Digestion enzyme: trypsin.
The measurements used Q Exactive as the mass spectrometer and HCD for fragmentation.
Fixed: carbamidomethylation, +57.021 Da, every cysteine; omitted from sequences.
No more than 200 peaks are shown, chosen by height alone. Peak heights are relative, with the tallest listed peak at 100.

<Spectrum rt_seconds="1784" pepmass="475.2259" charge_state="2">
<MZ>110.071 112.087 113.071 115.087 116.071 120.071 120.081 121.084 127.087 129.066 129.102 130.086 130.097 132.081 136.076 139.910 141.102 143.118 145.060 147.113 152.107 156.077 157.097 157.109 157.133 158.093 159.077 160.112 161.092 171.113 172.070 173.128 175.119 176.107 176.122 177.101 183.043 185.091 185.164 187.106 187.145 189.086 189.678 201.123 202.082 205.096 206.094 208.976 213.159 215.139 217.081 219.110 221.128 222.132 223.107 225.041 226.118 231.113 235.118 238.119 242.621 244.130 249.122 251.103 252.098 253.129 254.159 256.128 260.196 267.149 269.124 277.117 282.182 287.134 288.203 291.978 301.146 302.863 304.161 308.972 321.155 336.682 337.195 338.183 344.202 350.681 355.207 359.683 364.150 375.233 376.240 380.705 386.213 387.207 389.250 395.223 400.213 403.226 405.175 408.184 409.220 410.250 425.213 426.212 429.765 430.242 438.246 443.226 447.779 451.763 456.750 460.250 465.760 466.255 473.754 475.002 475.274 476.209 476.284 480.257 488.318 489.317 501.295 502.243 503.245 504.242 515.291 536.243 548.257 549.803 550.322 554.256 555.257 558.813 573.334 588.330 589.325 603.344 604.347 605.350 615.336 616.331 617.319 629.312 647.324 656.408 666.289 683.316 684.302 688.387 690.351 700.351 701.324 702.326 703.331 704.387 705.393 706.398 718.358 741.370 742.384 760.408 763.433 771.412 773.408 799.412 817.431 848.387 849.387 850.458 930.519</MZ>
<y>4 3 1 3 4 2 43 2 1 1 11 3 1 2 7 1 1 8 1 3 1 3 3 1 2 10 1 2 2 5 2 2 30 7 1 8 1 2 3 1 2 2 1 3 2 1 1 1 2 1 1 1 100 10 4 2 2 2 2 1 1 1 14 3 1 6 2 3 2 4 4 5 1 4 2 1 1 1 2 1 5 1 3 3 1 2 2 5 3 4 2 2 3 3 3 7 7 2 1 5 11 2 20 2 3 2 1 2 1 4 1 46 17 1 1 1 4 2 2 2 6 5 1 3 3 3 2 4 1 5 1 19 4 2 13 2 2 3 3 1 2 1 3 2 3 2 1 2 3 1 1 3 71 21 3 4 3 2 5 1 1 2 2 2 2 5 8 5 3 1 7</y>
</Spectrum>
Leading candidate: TFFESYR
Certainty: 99%
Elemental formula: C45H60N10O13; Precursor error: +3.3 ppm; Intensity explained: 49%; Bond coverage: 6 of 6; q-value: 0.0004; Neutral mass: 948.437 Da
Peak identities:
a2 221.128
y5 701.324
F immonium 120.081
y1 175.119
y5 isotope 702.326
y3 425.213
y4 554.256
b2 249.122
a2 isotope 222.132
y1-NH3 158.093
Y immonium 136.076
y6 848.387
y3-NH3 408.184
y2-NH3 321.155
internal-FE 277.117
internal-SY-CO 223.107
y4 isotope 555.257
y4-H2O 536.243
y5-NH3 684.302
y2 338.183
internal-SY 251.103
R-NH3 immonium 112.087
y5 2nd isotope 703.331
y6 isotope 849.387
internal-FES 364.150
internal-ES-CO 189.086
y3 isotope 426.212
F immonium isotope 121.084
y5-H2O 683.316
b2-H2O 231.113
internal-ES 217.081
y1 isotope 176.122
y1-H2O 157.109